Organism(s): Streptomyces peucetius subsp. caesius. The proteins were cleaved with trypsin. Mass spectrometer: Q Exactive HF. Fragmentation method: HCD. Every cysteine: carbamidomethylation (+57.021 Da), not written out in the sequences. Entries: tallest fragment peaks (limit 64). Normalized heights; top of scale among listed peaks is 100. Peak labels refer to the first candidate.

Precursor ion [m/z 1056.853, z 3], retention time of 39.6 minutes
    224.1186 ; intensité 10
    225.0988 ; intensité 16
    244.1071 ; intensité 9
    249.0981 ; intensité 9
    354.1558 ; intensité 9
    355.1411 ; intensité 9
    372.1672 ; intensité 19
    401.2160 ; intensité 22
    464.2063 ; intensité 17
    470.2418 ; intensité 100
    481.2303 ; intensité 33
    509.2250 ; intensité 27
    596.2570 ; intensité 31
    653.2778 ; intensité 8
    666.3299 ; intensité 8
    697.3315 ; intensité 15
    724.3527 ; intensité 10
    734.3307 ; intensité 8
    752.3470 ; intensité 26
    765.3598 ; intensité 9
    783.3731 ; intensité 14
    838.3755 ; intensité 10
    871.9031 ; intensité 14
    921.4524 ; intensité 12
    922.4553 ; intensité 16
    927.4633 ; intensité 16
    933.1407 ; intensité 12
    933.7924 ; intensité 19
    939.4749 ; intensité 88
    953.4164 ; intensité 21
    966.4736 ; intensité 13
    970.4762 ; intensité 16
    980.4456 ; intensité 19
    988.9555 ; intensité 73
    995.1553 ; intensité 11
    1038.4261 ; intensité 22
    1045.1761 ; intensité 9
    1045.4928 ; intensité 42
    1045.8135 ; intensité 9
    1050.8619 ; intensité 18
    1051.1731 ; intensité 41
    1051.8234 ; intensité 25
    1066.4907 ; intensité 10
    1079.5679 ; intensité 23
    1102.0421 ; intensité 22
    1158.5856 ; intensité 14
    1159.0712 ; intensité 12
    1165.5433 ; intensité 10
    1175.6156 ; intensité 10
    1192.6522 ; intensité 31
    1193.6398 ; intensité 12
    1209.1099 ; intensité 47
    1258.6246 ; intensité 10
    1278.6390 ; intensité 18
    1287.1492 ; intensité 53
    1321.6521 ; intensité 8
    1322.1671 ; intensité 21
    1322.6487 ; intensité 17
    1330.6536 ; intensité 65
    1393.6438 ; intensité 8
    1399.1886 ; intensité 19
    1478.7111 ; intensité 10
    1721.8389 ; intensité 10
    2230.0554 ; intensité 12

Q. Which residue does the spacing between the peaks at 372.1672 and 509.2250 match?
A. Between the peaks lies a gap of 137.0578, matching histidine (H), for which the residue mass is 137.0589.

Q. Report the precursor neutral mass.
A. With 1.00728 as the proton mass, (m/z − 1.00728) × 3 = 3167.537 Da.

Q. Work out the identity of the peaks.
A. y3+ +PER 401.22, y8+ 939.47, y8++ 470.24, y13+ 1393.64, y13++ 697.33, y16++ +GYE 871.90, y18++ +PH 988.96, y19++ +L 1045.49, y20++ +L 1102.04, y21++ +L 1158.59, y22++ +T 1209.11, y23++ +V 1258.62, y24++ +G 1287.15, y25++ +S 1330.65, y26++ +H 1399.19, b2+ +WG 244.11, b3+ +Q 372.17, b4+ +H 509.23, b5+ +S 596.26, b6+ +G 653.28, b7+ +V 752.35, b9+ +TL 966.47, b10+ +L 1079.57, b11+ +L 1192.65, b21+ 2230.06, y8-H2O+ 921.45, y8-NH3+ 922.46, y18-NH3++ 980.45, y24-NH3++ 1278.64, y25-H2O++ 1321.65, y25-NH3++ 1322.17, b3-H2O+ 354.16, b3-NH3+ 355.14, b7-H2O+ 734.33, b11-NH3+ 1175.62, a4+ 481.23, a7+ 724.35, prec-H2O+++ 1050.86, prec-NH3+++ 1051.17, int HS 225.10

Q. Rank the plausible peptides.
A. WGQHSGVTLLLPHGYEGQGPDHSSARPER (98%)

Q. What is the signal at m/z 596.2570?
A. m/z 596.2570 is assigned as b5+, that is, the first 5 residues (WGQHS), charge 1+.

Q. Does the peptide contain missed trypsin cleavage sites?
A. The peptide contains none.